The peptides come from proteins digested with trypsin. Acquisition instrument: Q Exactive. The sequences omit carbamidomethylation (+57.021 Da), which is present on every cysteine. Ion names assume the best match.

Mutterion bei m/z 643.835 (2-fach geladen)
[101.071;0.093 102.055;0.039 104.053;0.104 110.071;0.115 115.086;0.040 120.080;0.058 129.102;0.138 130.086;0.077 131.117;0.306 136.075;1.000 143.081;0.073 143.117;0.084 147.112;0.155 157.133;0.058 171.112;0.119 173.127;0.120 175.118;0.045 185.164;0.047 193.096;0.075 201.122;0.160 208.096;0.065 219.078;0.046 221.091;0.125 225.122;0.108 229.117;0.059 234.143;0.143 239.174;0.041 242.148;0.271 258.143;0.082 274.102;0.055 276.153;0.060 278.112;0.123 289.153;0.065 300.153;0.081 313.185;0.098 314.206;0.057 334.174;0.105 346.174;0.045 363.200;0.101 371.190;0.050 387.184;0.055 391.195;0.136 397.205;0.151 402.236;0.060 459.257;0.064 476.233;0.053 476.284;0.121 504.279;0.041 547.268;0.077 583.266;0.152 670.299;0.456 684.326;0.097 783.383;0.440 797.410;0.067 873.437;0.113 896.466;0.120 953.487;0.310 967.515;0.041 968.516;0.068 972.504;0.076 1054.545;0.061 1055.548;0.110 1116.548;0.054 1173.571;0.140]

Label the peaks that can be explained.
102.055 [imm E], 129.102 [y1-H2O], 130.086 [y1-NH3], 136.075 [imm Y], 143.117 [a2], 147.112 [y1], 171.112 [b2], 173.127 [internal LS-CO], 193.096 [internal GY-CO], 201.122 [internal LS], 221.091 [internal GY], 234.143 [y2], 258.143 [internal LSG], 274.102 [internal SGE], 278.112 [internal GYG], 314.206 [internal LLS], 334.174 [b3], 363.200 [a4], 387.184 [internal LSGE], 391.195 [b4], 397.205 [y3], 476.284 [a5], 504.279 [b5], 583.266 [y5], 670.299 [y6], 783.383 [y7], 896.466 [y8], 953.487 [y9], 1116.548 [y10], 1173.571 [y11]

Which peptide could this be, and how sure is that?
LGYGLLSGEYSK (secure)

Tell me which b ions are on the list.
b2, b3, b4 and b5.